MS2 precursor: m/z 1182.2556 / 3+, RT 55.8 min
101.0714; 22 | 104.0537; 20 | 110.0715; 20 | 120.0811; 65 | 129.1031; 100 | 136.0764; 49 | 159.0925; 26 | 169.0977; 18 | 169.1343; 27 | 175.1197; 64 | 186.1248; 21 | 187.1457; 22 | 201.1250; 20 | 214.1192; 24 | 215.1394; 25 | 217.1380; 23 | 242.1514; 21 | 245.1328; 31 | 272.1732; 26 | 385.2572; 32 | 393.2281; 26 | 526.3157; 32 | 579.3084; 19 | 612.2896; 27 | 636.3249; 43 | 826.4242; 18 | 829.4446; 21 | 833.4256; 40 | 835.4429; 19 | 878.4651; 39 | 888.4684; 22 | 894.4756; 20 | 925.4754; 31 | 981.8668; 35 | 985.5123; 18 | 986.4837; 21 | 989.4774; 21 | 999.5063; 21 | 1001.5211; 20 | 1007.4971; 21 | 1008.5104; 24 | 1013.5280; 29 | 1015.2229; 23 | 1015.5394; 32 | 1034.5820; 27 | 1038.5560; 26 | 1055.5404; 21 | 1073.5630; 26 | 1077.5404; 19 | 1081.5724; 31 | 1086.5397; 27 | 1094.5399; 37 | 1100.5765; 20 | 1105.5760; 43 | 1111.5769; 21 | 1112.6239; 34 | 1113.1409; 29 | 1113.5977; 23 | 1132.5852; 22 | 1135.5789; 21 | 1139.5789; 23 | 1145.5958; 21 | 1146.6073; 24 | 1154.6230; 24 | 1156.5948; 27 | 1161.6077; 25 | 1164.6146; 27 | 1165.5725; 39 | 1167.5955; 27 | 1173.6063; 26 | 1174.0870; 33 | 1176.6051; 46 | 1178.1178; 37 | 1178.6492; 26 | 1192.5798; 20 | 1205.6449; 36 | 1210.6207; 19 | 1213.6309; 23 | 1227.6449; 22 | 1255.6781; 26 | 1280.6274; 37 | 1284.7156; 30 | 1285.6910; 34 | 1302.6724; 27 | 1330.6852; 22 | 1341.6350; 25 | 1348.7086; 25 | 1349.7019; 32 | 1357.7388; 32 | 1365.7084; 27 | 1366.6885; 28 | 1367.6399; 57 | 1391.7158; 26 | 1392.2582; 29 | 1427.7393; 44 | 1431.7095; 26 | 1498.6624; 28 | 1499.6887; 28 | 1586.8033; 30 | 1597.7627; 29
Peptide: AADAFFEAERPLLFVGGGVVMSDASEELGWFAR [0.90]
Modifications: none | Chemical formula: C162H238N40O48S | Monoisotopic mass: 3543.7133 Da | Bonds covered: 12 of 32 | Precursor neutral mass: 3543.745 Da | Order taken from the database: A1-L13, F14-V19, S22-D23, E27-L28, F31-A32
Assigned peaks: 175.12 (y_1), 393.23 (y_3), 579.31 (y_4), 636.32 (y_5), 878.47 (y_7), 1007.50 (y_8), 1094.54 (y_9), 1165.57 (y_10), 1367.64 (y_12), 1498.66 (y_13), 1597.76 (y_14), 1431.71 (b_13), 989.48 (y_8-H2O), 1161.61 (y_22-H2O++), 1210.62 (y_23-NH3++), 1015.54 (b_20-NH3++), 214.12 (int(VGG)), 104.05 (Imm-M), 120.08 (Imm-F), 159.09 (Imm-W)

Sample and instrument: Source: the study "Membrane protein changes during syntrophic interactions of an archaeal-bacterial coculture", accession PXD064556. Organisms in this study: Nitratidesulfovibrio vulgaris str. Hildenborough and Methanococcus maripaludis S2. Recorded for this sample: material: whole cells; medium: CCMA medium, anaerobic, 37 °C; time: stationary phase. Cleaved with trypsin. Peptides were fragmented with HCD and the spectra were recorded on Orbitrap Exploris 480.